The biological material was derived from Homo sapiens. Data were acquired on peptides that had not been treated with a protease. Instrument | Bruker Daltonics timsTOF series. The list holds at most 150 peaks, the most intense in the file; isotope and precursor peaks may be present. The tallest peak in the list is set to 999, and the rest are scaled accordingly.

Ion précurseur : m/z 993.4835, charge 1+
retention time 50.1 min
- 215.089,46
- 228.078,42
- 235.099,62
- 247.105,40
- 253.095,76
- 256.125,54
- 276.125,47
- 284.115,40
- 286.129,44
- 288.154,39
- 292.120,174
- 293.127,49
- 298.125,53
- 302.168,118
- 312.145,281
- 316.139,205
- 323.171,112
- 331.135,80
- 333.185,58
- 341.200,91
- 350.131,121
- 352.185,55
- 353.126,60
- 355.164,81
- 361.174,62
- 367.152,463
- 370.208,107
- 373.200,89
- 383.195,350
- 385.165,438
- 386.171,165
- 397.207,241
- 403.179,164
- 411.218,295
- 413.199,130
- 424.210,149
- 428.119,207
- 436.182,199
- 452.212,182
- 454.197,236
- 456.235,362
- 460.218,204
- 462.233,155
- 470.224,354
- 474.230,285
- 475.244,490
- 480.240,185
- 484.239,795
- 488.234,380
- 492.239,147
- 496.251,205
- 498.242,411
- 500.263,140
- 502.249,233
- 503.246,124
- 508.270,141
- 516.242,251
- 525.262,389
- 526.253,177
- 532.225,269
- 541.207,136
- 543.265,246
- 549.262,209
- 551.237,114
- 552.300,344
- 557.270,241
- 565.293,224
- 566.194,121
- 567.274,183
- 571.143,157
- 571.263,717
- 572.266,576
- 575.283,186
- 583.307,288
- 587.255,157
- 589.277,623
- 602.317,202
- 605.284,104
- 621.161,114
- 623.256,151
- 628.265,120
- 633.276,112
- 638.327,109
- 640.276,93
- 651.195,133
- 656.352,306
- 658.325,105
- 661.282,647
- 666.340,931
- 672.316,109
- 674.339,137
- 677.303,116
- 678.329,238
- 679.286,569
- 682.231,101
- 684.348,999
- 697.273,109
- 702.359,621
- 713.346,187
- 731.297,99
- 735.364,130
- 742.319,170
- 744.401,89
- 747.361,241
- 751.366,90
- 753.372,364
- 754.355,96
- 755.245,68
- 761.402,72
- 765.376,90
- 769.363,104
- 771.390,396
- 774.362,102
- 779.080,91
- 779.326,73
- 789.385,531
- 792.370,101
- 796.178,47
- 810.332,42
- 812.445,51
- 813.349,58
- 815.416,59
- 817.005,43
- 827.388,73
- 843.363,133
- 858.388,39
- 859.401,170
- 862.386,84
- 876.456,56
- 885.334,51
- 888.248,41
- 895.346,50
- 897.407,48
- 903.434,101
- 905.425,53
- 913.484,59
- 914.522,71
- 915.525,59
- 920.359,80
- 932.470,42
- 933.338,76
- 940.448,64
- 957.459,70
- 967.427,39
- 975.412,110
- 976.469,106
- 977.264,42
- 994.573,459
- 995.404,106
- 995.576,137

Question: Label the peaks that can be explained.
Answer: [(292.120, "y2 +SW"), (492.239, "y4 +SL"), (678.329, "y6 +SV"), (765.376, "y7 +S"), (316.139, "b3 +DLS"), (403.179, "b4 +S"), (502.249, "b5 +V"), (589.277, "b6 +S"), (702.359, "b7 +L"), (789.385, "b8 +S"), (474.230, "y4-H2O"), (747.361, "y7-H2O"), (385.165, "b4-H2O"), (484.239, "b5-H2O"), (571.263, "b6-H2O"), (684.348, "b7-H2O"), (771.390, "b8-H2O"), (288.154, "a3"), (761.402, "a8"), (976.469, "prec-NH3"), (293.127, "y2 13C"), (386.171, "b4-H2O 13C"), (503.246, "b5 13C")]

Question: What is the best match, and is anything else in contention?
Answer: {"DLSSVSLSW": "99%"}